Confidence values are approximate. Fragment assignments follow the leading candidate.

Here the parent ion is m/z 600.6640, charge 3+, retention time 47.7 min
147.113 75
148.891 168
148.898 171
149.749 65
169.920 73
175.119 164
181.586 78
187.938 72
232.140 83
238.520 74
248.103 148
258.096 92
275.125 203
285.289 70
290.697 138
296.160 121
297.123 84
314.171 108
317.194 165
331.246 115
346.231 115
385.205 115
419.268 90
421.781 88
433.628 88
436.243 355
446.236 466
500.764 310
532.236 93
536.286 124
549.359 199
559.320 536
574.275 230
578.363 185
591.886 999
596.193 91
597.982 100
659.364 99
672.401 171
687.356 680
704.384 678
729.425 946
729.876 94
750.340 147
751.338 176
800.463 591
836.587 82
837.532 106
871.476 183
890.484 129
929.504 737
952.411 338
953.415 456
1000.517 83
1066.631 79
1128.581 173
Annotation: 175.12 -> y1 +R; 317.19 -> y3 +AA; 446.24 -> y4 +E; 559.32 -> y5 +I; 672.40 -> y6 +L; 729.43 -> y7 +G; 800.46 -> y8 +A; 929.50 -> y9 +E; 275.13 -> b2 +HH; 574.28 -> b5 +LDA; 687.36 -> b6 +L; 871.48 -> b7 +K[Propionyl]; 436.24 -> b7^2; 1000.52 -> b8 +E; 500.76 -> b8^2; 536.29 -> b9^2 +A; 1128.58 -> b10 +G; 659.36 -> a6; 296.16 -> int. K[Propionyl]E-H2O; 314.17 -> int. K[Propionyl]E; 385.21 -> int. K[Propionyl]EA
Suggested sequence: HHLDALK[Propionyl]EAGLIEAAR
Estimated probability: 0.90
Molecular formula: C79H130N24O24
Calculated mass: 1798.9690 Da
Share of listed intensity explained: 53%
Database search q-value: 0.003
Neutral mass: 1798.970 Da

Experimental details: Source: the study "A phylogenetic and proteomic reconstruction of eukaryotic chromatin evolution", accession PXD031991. Comparative proteomics of histones and chromatin proteins across eukaryotes and archaea, to map histone post-translational modifications and reconstruct chromatin evolution. Histones were acid-extracted from diverse species and analysed by LC-MS/MS; this deposit holds a single run from Acanthamoeba castellanii. Sample conditions: organism: Acanthamoeba castellanii; extract: acid-extracted histones. Protease: trypsin. Mass spectrometer Orbitrap Fusion Lumos, fragmentation HCD.